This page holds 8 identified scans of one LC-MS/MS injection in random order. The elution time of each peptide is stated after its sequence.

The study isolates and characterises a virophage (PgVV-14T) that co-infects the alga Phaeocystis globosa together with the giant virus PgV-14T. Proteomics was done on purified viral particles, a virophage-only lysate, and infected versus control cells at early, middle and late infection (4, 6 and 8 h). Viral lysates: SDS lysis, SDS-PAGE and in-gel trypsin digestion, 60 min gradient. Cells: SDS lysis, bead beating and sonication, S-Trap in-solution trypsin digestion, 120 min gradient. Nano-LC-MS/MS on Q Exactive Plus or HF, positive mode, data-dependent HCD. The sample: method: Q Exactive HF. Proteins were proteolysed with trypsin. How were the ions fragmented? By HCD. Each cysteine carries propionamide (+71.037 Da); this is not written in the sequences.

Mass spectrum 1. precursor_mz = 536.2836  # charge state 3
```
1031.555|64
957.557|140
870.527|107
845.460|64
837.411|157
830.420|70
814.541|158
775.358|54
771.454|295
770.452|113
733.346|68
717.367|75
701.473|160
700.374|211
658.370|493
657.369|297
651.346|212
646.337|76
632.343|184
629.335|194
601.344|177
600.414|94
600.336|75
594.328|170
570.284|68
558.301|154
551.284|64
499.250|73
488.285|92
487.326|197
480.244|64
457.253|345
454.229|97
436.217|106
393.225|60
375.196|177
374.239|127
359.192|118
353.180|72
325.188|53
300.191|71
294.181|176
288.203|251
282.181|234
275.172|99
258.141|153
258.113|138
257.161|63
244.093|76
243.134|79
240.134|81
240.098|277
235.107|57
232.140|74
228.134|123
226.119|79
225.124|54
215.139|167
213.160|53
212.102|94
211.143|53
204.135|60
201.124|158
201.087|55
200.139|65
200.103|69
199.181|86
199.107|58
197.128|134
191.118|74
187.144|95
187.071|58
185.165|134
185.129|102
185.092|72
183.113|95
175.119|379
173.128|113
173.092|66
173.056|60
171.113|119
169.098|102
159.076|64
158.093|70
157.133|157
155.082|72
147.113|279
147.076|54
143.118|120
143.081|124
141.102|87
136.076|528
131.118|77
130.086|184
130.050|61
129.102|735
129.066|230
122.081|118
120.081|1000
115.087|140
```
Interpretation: FKGALDFQAATPQGR
Confidence: high, 99%
Fragment ions:
y1+: 175.119
y2+: 232.140
y4+: 457.253
y5+: 558.301
y6+: 629.335
y7+: 700.374
b6+: 632.343
y1-NH3+: 158.093
imm. F: 120.081
Recorded at 65.0 min

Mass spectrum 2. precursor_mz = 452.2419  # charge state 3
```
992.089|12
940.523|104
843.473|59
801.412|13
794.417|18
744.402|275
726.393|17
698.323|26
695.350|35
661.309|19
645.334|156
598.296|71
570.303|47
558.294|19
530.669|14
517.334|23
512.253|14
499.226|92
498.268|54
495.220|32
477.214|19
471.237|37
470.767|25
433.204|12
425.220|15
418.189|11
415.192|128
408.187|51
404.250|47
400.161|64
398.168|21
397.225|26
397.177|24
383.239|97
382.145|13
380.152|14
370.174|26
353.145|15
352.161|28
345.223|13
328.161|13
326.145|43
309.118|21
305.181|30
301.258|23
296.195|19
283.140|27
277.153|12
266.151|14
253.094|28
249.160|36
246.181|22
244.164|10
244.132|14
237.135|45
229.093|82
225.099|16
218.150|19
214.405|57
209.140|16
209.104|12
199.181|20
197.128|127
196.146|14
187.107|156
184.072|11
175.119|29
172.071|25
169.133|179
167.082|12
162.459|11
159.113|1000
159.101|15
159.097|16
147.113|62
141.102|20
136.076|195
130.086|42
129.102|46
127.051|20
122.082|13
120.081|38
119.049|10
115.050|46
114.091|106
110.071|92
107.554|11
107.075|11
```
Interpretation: SVGGNPVVFDHVK
Confidence: high, 99%
Fragment ions:
y1+: 147.113
y2+: 246.181
y3+: 383.239
y4+: 498.268
y5+: 645.334
y6+: 744.402
y7+: 843.473
y8+: 940.523
y8++: 470.767
b2+: 187.107
b3+: 244.132
b5+: 415.192
y1-H2O+: 129.102
y1-NH3+: 130.086
y6-H2O+: 726.393
b4-H2O+: 283.140
b5-NH3+: 398.168
b6-NH3+: 495.220
a2+: 159.113
internal-GG: 115.050
internal-PV-CO: 169.133
internal-GN: 172.071
internal-PV: 197.128
internal-HV-CO: 209.140
internal-DH-CO: 225.099
internal-GGN: 229.093
internal-HV: 237.135
internal-DH: 253.094
internal-PVV: 296.195
internal-GGNP: 326.145
internal-VGGN: 328.161
internal-DHV: 352.161
internal-FDH: 400.161
internal-VFDH: 499.226
internal-PVVFD: 558.294
internal-PVVFDH: 695.350
imm. H: 110.071
imm. F: 120.081
Recorded at 48.6 min

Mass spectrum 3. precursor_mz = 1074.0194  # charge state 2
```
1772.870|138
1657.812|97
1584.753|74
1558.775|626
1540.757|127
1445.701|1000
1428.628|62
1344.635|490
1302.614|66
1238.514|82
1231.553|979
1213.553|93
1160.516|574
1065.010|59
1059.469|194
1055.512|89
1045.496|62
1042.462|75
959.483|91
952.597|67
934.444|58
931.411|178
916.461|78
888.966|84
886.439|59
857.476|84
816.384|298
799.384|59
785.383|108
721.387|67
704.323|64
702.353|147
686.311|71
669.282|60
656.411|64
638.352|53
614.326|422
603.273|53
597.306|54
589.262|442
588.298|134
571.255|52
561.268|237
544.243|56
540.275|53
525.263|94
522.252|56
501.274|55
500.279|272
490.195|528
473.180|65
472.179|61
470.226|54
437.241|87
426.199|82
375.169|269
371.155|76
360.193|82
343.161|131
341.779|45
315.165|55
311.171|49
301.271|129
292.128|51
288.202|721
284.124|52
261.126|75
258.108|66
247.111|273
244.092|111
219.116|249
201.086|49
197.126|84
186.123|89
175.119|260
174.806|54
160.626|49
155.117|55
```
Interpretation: M[+15.9949]VQDVLTLATQDSDNPDLR
Confidence: high, 99%
Fragment ions:
y1+: 175.119
y2+: 288.202
y4+: 500.279
y5+: 614.326
y7+: 816.384
y8+: 931.411
y9+: 1059.469
y10+: 1160.516
y11+: 1231.553
y12+: 1344.635
y13+: 1445.701
y14+: 1558.775
y16+: 1772.870
b2+: 247.111
b3+: 375.169
b4+: 490.195
b5+: 589.262
b6+: 702.353
y5-NH3+: 597.306
y11-H2O+: 1213.553
y14-H2O+: 1540.757
b3-CH4SO+: 311.171
b4-CH4SO+: 426.199
b4-H2O+: 472.179
b5-CH4SO+: 525.263
b5-H2O+: 571.255
b6-CH4SO+: 638.352
b7-H2O+: 785.383
a2+: 219.116
a5+: 561.268
precursor-H2O++: 1065.010
internal-QD: 244.092
internal-VQD: 343.161
Recorded at 100.4 min

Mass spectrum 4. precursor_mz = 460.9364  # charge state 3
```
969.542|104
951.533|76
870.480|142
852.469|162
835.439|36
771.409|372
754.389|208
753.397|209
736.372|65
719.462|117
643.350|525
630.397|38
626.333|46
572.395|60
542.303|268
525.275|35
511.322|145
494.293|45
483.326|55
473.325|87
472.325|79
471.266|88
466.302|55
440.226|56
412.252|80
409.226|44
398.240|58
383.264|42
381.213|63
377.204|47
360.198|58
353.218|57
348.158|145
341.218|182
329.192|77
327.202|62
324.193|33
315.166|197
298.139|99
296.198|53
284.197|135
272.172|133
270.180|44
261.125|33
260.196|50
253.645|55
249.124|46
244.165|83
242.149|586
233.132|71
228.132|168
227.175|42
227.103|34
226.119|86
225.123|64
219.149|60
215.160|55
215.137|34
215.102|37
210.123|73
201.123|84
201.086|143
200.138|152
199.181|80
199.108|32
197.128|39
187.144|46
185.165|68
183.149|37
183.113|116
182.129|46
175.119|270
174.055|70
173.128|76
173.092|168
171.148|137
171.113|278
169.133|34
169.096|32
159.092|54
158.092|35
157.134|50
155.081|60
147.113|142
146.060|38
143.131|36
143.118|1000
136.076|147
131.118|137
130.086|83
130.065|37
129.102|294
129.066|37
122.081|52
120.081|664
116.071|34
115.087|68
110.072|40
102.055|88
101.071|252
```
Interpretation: GLLQVVQTARPQA
Confidence: high, 99%
Fragment ions:
y3+: 315.166
y4+: 471.266
y5+: 542.303
y6+: 643.350
y7+: 771.409
y8+: 870.480
y9+: 969.542
b2+: 171.113
b3+: 284.197
b4+: 412.252
b5+: 511.322
y2-NH3+: 201.086
y3-NH3+: 298.139
y5-NH3+: 525.275
y7-H2O+: 753.397
y7-NH3+: 754.389
y7-H2O++: 377.204
y8-H2O+: 852.469
y9-H2O+: 951.533
b5-NH3+: 494.293
a2+: 143.118
a5+: 483.326
internal-QVV: 327.202
internal-TAR: 329.192
internal-LQV: 341.218
imm. Q: 101.071
Recorded at 89.5 min

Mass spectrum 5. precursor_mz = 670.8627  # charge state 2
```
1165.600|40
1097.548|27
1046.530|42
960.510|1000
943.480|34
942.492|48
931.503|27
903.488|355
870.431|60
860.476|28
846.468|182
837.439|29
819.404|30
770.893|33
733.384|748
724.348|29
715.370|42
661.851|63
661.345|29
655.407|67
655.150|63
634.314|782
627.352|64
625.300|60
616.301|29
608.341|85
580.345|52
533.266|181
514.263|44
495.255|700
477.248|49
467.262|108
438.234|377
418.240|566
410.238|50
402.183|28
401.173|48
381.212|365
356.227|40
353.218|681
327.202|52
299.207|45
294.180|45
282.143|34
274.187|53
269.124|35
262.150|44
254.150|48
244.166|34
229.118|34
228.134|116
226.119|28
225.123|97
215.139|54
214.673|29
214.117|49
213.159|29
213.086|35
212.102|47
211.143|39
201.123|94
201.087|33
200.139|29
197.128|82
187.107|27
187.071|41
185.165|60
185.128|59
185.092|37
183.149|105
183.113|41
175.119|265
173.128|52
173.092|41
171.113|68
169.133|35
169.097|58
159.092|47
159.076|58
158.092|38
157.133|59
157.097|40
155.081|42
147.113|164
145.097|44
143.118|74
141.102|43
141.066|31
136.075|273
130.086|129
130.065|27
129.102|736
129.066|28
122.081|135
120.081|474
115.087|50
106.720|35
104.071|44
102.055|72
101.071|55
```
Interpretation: [-17.0265]-QLGVGGLVTDGSVR
Confidence: high, 99%
Fragment ions:
y1+: 175.119
y2+: 274.187
y4+: 418.240
y5+: 533.266
y6+: 634.314
y7+: 733.384
y8+: 846.468
y9+: 903.488
y10+: 960.510
b2+: 225.123
b3+: 282.143
b4+: 381.212
b5+: 438.234
b6+: 495.255
b7+: 608.341
y1-NH3+: 158.092
y6-H2O+: 616.301
y7-H2O+: 715.370
y10-H2O+: 942.492
y10-NH3+: 943.480
b6-H2O+: 477.248
a2+: 197.128
a3+: 254.150
a4+: 353.218
a5+: 410.238
a6+: 467.262
a7+: 580.345
precursor-H2O++: 661.851
internal-GV-CO: 129.102
internal-LG-CO: 143.118
internal-GV: 157.097
internal-SV-H2O: 169.097
internal-LG: 171.113
internal-VT-CO: 173.128
internal-VT-H2O: 183.113
internal-LV-CO: 185.165
internal-SV: 187.107
internal-VT: 201.123
internal-LV: 213.159
internal-GVG: 214.117
internal-GGL: 228.134
internal-LGVG: 327.202
imm. Q: 101.071
Recorded at 99.5 min

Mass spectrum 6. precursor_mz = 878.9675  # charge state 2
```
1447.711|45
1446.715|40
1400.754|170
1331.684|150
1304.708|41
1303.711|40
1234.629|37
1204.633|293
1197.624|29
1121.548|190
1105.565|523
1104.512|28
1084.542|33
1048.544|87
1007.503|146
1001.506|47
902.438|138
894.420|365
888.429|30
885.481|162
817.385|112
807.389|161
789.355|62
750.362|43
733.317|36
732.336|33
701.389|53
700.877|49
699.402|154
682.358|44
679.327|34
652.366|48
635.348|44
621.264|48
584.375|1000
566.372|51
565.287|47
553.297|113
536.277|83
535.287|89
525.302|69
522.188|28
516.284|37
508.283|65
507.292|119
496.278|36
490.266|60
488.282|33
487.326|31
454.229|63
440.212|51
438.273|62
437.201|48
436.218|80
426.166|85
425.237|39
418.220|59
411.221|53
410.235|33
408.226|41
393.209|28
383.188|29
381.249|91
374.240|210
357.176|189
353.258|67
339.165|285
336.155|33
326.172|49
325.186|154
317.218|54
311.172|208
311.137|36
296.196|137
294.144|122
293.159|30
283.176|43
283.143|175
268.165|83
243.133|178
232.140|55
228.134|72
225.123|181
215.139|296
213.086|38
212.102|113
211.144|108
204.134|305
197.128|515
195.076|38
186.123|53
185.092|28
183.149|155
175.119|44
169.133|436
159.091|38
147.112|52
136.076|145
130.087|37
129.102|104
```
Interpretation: ELNPVVGYWDPLGIGK
Confidence: high, 99%
Fragment ions:
y1+: 147.112
y2+: 204.134
y3+: 317.218
y4+: 374.240
y5+: 487.326
y6+: 584.375
y7+: 699.402
y8+: 885.481
y9+: 1048.544
y10+: 1105.565
y11+: 1204.633
y12+: 1303.711
y13+: 1400.754
y13++: 700.877
b2+: 243.133
b3+: 357.176
b4+: 454.229
b5+: 553.297
b6+: 652.366
y1-H2O+: 129.102
y1-NH3+: 130.087
y2-H2O+: 186.123
b2-H2O+: 225.123
b3-H2O+: 339.165
b4-H2O+: 436.218
b4-NH3+: 437.201
b5-H2O+: 535.287
a2+: 215.139
a5+: 525.302
internal-PV-CO: 169.133
internal-PL-CO: 183.149
internal-DP-CO: 185.092
internal-PV: 197.128
internal-PL: 211.144
internal-NP: 212.102
internal-DP: 213.086
internal-LN: 228.134
internal-PLG: 268.165
internal-PVV: 296.196
internal-NPV: 311.172
internal-LNP: 325.186
internal-DPL: 326.172
internal-PLGI: 381.249
internal-DPLG: 383.188
internal-PLGIG: 438.273
internal-PVVGY: 516.284
imm. Y: 136.076
imm. W: 159.091
y12+ isotope: 1304.708
Recorded at 132.4 min

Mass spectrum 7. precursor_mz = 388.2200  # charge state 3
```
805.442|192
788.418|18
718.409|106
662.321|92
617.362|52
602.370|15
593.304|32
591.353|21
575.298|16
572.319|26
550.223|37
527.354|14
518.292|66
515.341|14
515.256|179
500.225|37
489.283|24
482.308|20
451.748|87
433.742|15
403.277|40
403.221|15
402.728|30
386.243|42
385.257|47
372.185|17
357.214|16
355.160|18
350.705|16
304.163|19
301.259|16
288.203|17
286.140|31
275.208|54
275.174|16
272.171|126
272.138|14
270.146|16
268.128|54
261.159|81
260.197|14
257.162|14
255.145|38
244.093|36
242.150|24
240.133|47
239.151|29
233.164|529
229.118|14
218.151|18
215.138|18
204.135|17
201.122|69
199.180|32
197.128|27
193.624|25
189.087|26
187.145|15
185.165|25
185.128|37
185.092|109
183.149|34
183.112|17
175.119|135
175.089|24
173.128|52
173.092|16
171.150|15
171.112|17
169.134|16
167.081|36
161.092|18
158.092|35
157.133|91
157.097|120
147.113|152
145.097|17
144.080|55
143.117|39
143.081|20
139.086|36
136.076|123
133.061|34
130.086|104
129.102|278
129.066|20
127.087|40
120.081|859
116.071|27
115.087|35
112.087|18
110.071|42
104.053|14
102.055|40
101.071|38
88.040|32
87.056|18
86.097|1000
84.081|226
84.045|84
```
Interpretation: IFPSTVDQKK
Confidence: high, 99%
Fragment ions:
y1+: 147.113
y2+: 275.208
y4+: 518.292
y5+: 617.362
y6+: 718.409
y7+: 805.442
y7++: 403.221
y8++: 451.748
b2+: 261.159
y1-H2O+: 129.102
y1-NH3+: 130.086
y3-H2O+: 385.257
y3-NH3+: 386.243
y3-NH3++: 193.624
y6-H2O++: 350.705
y7-NH3+: 788.418
a2+: 233.164
internal-PS-CO: 157.097
internal-ST-CO: 161.092
internal-PS-H2O: 167.081
internal-TV-CO: 173.128
internal-TV-H2O: 183.112
internal-PS: 185.092
internal-ST: 189.087
internal-TV: 201.122
internal-DQ: 244.093
internal-QK: 257.162
internal-PST-H2O: 268.128
internal-PST: 286.140
internal-DQK: 372.185
imm. Q-NH3: 84.045
imm. K-NH3: 84.081
imm. L/I: 86.097
imm. D: 88.040
imm. Q: 101.071
imm. F: 120.081
Recorded at 29.2 min

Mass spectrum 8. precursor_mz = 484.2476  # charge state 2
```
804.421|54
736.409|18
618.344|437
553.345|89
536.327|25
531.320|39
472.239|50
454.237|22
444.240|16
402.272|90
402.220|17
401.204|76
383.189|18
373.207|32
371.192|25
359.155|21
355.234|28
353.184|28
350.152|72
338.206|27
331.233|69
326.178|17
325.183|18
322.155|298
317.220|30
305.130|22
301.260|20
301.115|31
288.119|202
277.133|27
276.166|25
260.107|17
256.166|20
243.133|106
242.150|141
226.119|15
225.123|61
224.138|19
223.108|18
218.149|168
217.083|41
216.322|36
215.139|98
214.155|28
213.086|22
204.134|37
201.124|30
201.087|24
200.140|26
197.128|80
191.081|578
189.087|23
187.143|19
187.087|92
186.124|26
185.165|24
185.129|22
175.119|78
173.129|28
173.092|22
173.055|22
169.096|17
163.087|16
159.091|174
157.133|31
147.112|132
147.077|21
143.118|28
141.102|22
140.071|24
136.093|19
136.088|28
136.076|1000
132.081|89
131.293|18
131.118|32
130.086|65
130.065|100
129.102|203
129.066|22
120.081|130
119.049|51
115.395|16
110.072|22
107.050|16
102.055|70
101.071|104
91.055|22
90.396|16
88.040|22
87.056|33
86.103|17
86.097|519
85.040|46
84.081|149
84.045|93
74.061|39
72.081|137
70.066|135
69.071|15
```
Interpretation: YWSEALAK
Confidence: high, 99%
Fragment ions:
y1+: 147.112
y2+: 218.149
y3+: 331.233
y4+: 402.272
y5+: 531.320
y6+: 618.344
y7+: 804.421
b2+: 350.152
y1-H2O+: 129.102
y1-NH3+: 130.086
y2-H2O+: 200.140
y2-NH3+: 201.124
a2+: 322.155
internal-AL-CO: 157.133
internal-EA-CO: 173.092
internal-AL: 185.129
internal-SE-CO: 189.087
internal-EA: 201.087
internal-SE: 217.083
internal-ALA: 256.166
internal-SEA: 288.119
internal-SEAL: 401.204
imm. E-H2O: 84.045
imm. K-NH3: 84.081
imm. L/I: 86.097
imm. E: 102.055
imm. Y: 136.076
imm. W: 159.091
Recorded at 48.9 min